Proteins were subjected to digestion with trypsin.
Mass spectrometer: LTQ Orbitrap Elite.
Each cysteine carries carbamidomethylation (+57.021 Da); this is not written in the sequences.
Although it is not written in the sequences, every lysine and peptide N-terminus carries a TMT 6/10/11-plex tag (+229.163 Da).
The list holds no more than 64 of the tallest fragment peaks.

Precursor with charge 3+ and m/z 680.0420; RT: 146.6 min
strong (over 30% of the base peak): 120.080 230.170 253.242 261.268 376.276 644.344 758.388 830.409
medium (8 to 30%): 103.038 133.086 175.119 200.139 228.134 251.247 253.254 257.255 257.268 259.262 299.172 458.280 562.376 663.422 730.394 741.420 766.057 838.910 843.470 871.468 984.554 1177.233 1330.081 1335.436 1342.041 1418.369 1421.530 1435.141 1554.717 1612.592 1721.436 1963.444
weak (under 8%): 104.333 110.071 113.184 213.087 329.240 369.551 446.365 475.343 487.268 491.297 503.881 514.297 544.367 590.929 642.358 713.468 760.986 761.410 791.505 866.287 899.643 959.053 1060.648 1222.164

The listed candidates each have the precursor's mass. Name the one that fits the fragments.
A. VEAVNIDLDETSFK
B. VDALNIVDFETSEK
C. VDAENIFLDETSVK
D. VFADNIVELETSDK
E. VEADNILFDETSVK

Candidate E. The b and y ion matches total 3 for A, 2 for B, 8 for C, 3 for D and 10 for E.

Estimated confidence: very strong
Annotated peaks:
376.276: y1
475.343: y2
562.376: y3
663.422: y4
329.240: b1
458.280: b2
644.344: b4
758.388: b5
871.468: b6
984.554: b7
544.367: y3-H2O
730.394: a5
843.470: a6
120.080: Imm-F
230.170: intact tag
Apparently also in the isolation window: EQLDDINQLVQPIER, 3+, precursor 680.37. Ions: y1 175.119, b2 487.268, y4 514.297, y5 642.358, y6 741.420, b5 830.409